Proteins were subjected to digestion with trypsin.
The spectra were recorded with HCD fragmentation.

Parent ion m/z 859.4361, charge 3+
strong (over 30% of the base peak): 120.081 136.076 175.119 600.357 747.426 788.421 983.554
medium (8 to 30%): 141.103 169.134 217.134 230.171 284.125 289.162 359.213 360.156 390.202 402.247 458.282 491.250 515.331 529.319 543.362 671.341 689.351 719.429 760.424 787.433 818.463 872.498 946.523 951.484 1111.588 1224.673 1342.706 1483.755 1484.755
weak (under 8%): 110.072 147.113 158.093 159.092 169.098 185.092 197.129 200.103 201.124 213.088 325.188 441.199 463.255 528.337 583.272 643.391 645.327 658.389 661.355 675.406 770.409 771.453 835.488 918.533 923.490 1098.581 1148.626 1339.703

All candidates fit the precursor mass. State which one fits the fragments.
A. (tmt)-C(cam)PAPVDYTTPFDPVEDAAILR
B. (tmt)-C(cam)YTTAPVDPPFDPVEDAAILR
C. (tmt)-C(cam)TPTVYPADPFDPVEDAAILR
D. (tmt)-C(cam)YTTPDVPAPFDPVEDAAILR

Candidate C, (tmt)-C(cam)TPTVYPADPFDPVEDAAILR.

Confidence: 0.99
Fragment annotation: 120.081 [immonium F]; 136.076 [immonium Y]; 141.103 [int. PA-CO]; 158.093 [y1-NH3+]; 169.098 [int. PA]; 169.134 [int. PV-CO]; 175.119 [y1+]; 185.092 [int. DP-CO]; 197.129 [int. PV]; 201.124 [int. TV]; 213.088 [int. DP]; 230.171 [whole tag]; 284.125 [int. PAD]; 360.156 [int. DPF]; 390.202 [b1+]; 441.199 [int. DPVE]; 463.255 [a2+]; 491.250 [b2+]; 543.362 [y5+]; 583.272 [int. PVEDAA]; 658.389 [y6+]; 661.355 [a4+]; 671.341 [b4-H2O+]; 689.351 [b4+]; 760.424 [a5+]; 770.409 [b5-H2O+]; 787.433 [y7+]; 788.421 [b5+]; 923.490 [a6+]; 951.484 [b6+]; 983.554 [y9+]; 1098.581 [y10+]; 1342.706 [y12+]